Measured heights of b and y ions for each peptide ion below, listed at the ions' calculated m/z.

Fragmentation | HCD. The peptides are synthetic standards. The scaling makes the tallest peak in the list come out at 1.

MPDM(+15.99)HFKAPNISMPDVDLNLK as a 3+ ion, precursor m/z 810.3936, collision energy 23
m/z 147.1128, Int. 0.07 y1
m/z 457.2531, Int. 0.22 y8++
m/z 487.3239, Int. 0.07 y4
m/z 593.2626, Int. 0.07 b10++
m/z 649.8046, Int. 0.11 b11++
m/z 679.8528, Int. 0.11 y12++
m/z 693.3207, Int. 0.40 b12++
m/z 728.3792, Int. 0.10 y13++
m/z 758.8409, Int. 0.75 b13++
m/z 763.8978, Int. 0.09 y14++
m/z 913.4989, Int. 1.00 y8
m/z 971.9285, Int. 0.12 b17++
m/z 1043.5266, Int. 0.15 y18++
m/z 1044.5394, Int. 0.10 y9
m/z 1131.5714, Int. 0.24 y10
m/z 1149.5665, Int. 0.10 y20++

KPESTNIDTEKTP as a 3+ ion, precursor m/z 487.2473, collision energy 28
m/z 116.0706, Int. 0.32 y1
m/z 217.1183, Int. 0.06 y2
m/z 226.1550, Int. 0.05 b2
m/z 288.1554, Int. 0.05 y5++
m/z 329.1638, Int. 0.05 b6++
m/z 345.2133, Int. 0.06 y3
m/z 345.6689, Int. 0.02 y6++
m/z 355.1976, Int. 0.04 b3
m/z 385.7058, Int. 0.02 b7++
m/z 402.2109, Int. 0.01 y7++
m/z 442.2296, Int. 0.08 b4
m/z 443.2193, Int. 0.04 b8++
m/z 493.7431, Int. 0.01 b9++
m/z 543.2773, Int. 0.12 b5
m/z 558.2644, Int. 0.02 b10++
m/z 657.3203, Int. 1.00 b6
m/z 672.8357, Int. 0.09 b12++
m/z 690.3304, Int. 0.24 y6
m/z 770.4043, Int. 0.11 b7
m/z 803.4146, Int. 0.02 y7
m/z 885.4312, Int. 0.05 b8
m/z 986.4789, Int. 0.01 b9
m/z 1115.5215, Int. 0.03 b10

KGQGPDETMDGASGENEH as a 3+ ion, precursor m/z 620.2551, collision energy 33
m/z 156.0768, Int. 0.68 y1
m/z 186.1237, Int. 0.05 b2
m/z 285.1194, Int. 0.16 y2
m/z 292.1454, Int. 0.01 b6++
m/z 293.1168, Int. 0.01 y5++
m/z 314.1823, Int. 0.14 b3
m/z 336.6328, Int. 0.18 y6++
m/z 356.6667, Int. 0.03 b7++
m/z 371.2037, Int. 0.08 b4
m/z 372.1514, Int. 0.02 y7++
m/z 399.1623, Int. 0.36 y3
m/z 407.1905, Int. 0.11 b8++
m/z 458.1756, Int. 0.01 y9++
m/z 468.2565, Int. 0.02 b5
m/z 472.7108, Int. 0.01 b9++
m/z 523.6958, Int. 0.01 y10++
m/z 528.2049, Int. 0.15 y4
m/z 530.2242, Int. 0.07 b10++
m/z 558.7349, Int. 0.08 b11++
m/z 574.2197, Int. 0.01 y11++
m/z 583.2834, Int. 0.24 b6
m/z 585.2263, Int. 0.68 y5
m/z 594.2535, Int. 0.02 b12++
m/z 637.7695, Int. 0.01 b13++
m/z 672.2584, Int. 1.00 y6
m/z 712.3260, Int. 0.39 b7
m/z 743.2955, Int. 0.15 y7
m/z 800.3170, Int. 0.34 y8
m/z 813.3737, Int. 0.59 b8
m/z 915.3439, Int. 0.30 y9
m/z 944.4142, Int. 0.12 b9
m/z 1046.3844, Int. 0.03 y10
m/z 1059.4412, Int. 0.08 b10
m/z 1116.4626, Int. 0.11 b11
m/z 1187.4998, Int. 0.03 b12